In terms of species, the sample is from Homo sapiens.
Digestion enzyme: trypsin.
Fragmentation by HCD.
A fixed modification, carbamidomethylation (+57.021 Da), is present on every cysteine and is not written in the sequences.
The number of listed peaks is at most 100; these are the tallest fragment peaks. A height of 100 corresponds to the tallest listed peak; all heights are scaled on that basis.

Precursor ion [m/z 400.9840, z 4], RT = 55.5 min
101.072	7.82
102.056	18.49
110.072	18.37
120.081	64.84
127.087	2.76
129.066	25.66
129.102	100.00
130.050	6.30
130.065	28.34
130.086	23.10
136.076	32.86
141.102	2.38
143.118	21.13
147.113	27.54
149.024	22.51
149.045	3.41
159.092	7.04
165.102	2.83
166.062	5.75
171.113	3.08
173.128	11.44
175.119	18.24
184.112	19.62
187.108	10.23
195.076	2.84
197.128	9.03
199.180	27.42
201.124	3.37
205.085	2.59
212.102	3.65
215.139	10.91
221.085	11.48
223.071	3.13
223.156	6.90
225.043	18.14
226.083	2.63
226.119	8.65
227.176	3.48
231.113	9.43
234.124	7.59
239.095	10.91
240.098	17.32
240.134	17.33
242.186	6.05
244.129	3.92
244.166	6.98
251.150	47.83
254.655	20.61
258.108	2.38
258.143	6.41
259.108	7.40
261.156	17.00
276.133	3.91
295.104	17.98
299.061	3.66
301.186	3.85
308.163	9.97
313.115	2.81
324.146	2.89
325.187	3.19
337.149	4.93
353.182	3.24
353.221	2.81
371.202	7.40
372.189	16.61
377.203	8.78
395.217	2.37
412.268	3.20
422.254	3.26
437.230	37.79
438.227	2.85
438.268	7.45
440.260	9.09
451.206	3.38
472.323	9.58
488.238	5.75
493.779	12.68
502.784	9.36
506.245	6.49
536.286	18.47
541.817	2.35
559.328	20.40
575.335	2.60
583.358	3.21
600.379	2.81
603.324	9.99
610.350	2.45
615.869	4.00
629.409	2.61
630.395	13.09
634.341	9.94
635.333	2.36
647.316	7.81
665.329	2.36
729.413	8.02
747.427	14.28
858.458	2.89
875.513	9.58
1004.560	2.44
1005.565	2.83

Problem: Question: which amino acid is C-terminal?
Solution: K (lysine).

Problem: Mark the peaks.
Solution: 101.072: immonium Q | 102.056: a1 | 129.102: y1-H2O | 130.086: y1-NH3 | 147.113: y1 | 240.098: b2-H2O | 258.108: b2 | 258.143: y2-H2O | 353.182: b3-H2O | 377.203: y3 | 438.268: y7²⁺ | 488.238: y4-H2O | 493.779: y8-H2O²⁺ | 502.784: y8²⁺ | 506.245: y4 | 559.328: y9²⁺ | 615.869: y10²⁺ | 634.341: y5 | 729.413: y6-H2O | 747.427: y6 | 875.513: y7 | 1004.560: y8 | 1005.565: y8 iso1

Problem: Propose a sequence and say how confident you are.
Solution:
* EQIILEKLKETEK (very strong, 99%)